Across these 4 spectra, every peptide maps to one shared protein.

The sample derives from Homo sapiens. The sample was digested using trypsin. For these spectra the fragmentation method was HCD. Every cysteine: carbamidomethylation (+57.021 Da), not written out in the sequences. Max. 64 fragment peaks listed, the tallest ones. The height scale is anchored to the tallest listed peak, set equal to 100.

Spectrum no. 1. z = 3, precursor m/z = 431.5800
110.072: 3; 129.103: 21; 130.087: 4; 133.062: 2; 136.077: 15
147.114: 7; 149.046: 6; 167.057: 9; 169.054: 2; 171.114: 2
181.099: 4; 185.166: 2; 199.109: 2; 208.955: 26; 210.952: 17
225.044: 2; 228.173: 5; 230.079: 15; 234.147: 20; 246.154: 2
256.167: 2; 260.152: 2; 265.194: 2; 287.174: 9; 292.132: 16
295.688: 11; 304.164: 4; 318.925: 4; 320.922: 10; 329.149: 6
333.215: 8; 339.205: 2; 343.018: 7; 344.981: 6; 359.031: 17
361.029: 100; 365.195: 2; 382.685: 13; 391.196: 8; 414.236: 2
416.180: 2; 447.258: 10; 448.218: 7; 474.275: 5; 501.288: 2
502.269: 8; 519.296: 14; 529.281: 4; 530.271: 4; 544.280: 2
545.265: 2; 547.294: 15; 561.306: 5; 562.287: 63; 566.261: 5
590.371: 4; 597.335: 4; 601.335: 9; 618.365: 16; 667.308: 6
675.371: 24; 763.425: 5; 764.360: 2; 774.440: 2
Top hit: VKYQVIN(deam)NVSK (prob. 95%) / VKYQVINN(deam)VSK (prob. 5%)
The peaks do not settle the modification site.
Marked peaks (top candidate): 129.103 -> y1-H2O+ | 130.087 -> y1-NH3+ | 136.077 -> immonium Y | 147.114 -> y1+ | 228.173 -> b2+ | 234.147 -> y2+ | 260.152 -> b4++ | 329.149 -> internal N(deam)NV | 333.215 -> y3+ | 416.180 -> internal N(deam)NVS | 447.258 -> y4+ | 501.288 -> b4-H2O+ | 502.269 -> b4-NH3+ | 519.296 -> b4+ | 544.280 -> y5-H2O+ | 545.265 -> y5-NH3+ | 562.287 -> y5+ | 590.371 -> a5+ | 597.335 -> y10++ | 601.335 -> b5-NH3+ | 618.365 -> b5+ | 675.371 -> y6+ | 774.440 -> y7+

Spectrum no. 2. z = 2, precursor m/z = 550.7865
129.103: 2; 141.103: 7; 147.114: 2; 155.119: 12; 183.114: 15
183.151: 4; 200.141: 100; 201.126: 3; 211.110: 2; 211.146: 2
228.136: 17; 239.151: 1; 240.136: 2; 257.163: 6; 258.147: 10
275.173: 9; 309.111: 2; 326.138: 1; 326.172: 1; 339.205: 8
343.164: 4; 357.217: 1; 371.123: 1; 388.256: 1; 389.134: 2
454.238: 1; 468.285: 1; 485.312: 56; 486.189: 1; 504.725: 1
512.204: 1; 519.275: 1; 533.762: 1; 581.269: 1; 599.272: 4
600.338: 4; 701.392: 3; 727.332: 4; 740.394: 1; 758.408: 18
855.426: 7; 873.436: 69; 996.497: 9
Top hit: NIN(deam)GTDPIQK (prob. 99%)
Marked peaks: 129.103 -> y1-H2O+ | 147.114 -> y1+ | 183.151 -> internal PI-CO | 200.141 -> a2+ | 211.110 -> b2-NH3+ | 211.146 -> internal PI | 228.136 -> b2+ | 257.163 -> y2-H2O+ | 258.147 -> y2-NH3+ | 275.173 -> y2+ | 326.138 -> b3-NH3+ | 326.172 -> internal DPI | 339.205 -> internal PIQ | 343.164 -> b3+ | 388.256 -> y3+ | 389.134 -> internal N(deam)GTD | 468.285 -> y4-NH3+ | 485.312 -> y4+ | 600.338 -> y5+ | 701.392 -> y6+ | 740.394 -> y7-H2O+ | 758.408 -> y7+ | 855.426 -> y8-H2O+ | 873.436 -> y8+

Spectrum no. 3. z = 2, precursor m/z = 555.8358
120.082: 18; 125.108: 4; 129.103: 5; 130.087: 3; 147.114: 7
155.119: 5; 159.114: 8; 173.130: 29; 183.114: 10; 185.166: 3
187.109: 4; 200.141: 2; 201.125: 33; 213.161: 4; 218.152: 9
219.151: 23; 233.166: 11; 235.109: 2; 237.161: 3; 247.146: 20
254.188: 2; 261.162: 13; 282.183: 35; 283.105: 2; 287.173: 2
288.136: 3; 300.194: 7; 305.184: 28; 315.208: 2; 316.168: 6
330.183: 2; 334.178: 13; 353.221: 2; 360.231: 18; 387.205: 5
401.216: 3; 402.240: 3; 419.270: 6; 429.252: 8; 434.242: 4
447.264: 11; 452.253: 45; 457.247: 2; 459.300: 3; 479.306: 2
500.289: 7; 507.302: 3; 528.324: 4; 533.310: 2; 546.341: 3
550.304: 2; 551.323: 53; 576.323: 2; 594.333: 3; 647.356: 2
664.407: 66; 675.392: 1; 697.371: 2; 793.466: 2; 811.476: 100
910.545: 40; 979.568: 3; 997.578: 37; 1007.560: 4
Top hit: LSVFIVFSAK (prob. 99%)
Marked peaks: 120.082 -> immonium F | 129.103 -> y1-H2O+ | 130.087 -> y1-NH3+ | 147.114 -> y1+ | 159.114 -> internal SV-CO | 173.130 -> a2+ | 183.114 -> b2-H2O+ | 185.166 -> internal IV-CO | 187.109 -> internal SV | 200.141 -> y2-H2O+ | 201.125 -> b2+ | 213.161 -> internal IV | 218.152 -> y2+ | 219.151 -> internal VF-CO | 233.166 -> internal FI-CO | 235.109 -> internal FS | 247.146 -> internal VF | 261.162 -> internal FI | 282.183 -> b3-H2O+ | 287.173 -> y3-H2O+ | 300.194 -> b3+ | 305.184 -> y3+ | 316.168 -> internal SVF-H2O | 334.178 -> internal SVF | 360.231 -> internal VFI | 419.270 -> a4+ | 429.252 -> b4-H2O+ | 434.242 -> y4-H2O+ | 447.264 -> b4+ | 452.253 -> y4+ | 459.300 -> internal VFIV | 507.302 -> internal FIVF | 533.310 -> y5-H2O+ | 551.323 -> y5+ | 664.407 -> y6+ | 793.466 -> y7-H2O+ | 811.476 -> y7+ | 910.545 -> y8+ | 979.568 -> y9-H2O+ | 997.578 -> y9+

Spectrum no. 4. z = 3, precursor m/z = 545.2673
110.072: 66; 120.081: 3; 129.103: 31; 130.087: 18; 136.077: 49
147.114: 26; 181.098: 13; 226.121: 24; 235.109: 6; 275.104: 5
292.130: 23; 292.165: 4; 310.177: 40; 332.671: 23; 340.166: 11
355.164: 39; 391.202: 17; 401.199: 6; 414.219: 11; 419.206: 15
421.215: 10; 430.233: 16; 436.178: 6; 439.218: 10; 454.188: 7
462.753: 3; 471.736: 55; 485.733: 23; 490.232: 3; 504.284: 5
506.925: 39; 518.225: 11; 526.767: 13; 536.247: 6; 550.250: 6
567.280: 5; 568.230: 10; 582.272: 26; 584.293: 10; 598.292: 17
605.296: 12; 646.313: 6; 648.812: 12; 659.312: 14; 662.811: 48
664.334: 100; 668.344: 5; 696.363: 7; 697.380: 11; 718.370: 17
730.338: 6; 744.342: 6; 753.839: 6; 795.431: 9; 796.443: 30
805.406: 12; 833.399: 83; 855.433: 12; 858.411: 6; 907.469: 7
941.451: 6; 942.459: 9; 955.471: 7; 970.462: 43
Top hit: DFRYPPGHPQEYK (prob. 99%)
Marked peaks: 110.072 -> immonium H | 120.081 -> immonium F | 129.103 -> y1-H2O+ | 130.087 -> y1-NH3+ | 136.077 -> immonium Y | 147.114 -> y1+ | 226.121 -> internal PQ | 235.109 -> a2+ | 292.165 -> y2-H2O+ | 310.177 -> y2+ | 332.671 -> y5++ | 340.166 -> b5++ | 355.164 -> internal PQE | 401.199 -> y6++ | 419.206 -> b3+ | 421.215 -> y3-H2O+ | 439.218 -> y3+ | 485.733 -> b8++ | 506.925 -> y12+++ | 518.225 -> internal PQEY | 526.767 -> y9++ | 550.250 -> y4-NH3+ | 567.280 -> y4+ | 582.272 -> b4+ | 598.292 -> b10++ | 662.811 -> b11++ | 664.334 -> y5+ | 744.342 -> b12++ | 805.406 -> a7+ | 833.399 -> b7+ | 858.411 -> y7+ | 942.459 -> a8+ | 955.471 -> y8+ | 970.462 -> b8+

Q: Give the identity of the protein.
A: Anoctamin-6 (ANO6, Q4KMQ2).

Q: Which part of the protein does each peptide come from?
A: VKYQVINNVSK (219-229), LSVFIVFSAK (478-487), NINGTDPIQK (491-500), DFRYPPGHPQEYK (810-822).

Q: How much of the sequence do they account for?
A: They account for 44 of the protein's 910 residues (5%).